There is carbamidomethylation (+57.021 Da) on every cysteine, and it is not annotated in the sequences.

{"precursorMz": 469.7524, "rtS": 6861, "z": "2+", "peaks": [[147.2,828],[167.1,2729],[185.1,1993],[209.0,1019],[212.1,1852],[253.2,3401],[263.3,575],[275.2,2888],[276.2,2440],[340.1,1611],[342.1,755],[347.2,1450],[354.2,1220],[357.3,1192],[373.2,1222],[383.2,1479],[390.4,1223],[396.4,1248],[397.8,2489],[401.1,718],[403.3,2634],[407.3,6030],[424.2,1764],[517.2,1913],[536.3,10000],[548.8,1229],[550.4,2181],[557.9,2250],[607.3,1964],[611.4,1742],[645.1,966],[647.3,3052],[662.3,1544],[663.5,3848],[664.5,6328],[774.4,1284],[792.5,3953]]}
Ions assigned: 147.2 y1 +K, 536.3 y4 +FLE, 664.5 y5 +Q, 275.2 b2 +(fo)-VF, 403.3 b3 +Q, 550.4 b4 +F, 663.5 b5 +L, 792.5 b6 +E, 774.4 b6-H2O
Proposed peptide: (fo)-VFQFLEK, probable
Formula: C46H67N9O12; Theoretical neutral mass: 937.4909 Da; Matched intensity: 40%; Backbone bonds with an ion: 5 of 6; Measured neutral mass: 937.490 Da; Residues the ladder does not order: V1-F2

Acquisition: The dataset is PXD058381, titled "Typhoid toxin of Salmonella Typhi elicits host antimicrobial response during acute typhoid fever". The sample comes from Homo sapiens. Recorded for this sample: material: blood plasma, immunodepleted of 14 abundant proteins. Protease used: trypsin. Data were collected with CID fragmentation on LTQ Orbitrap Elite. MS2 resolution: low (0.5 m/z tolerance).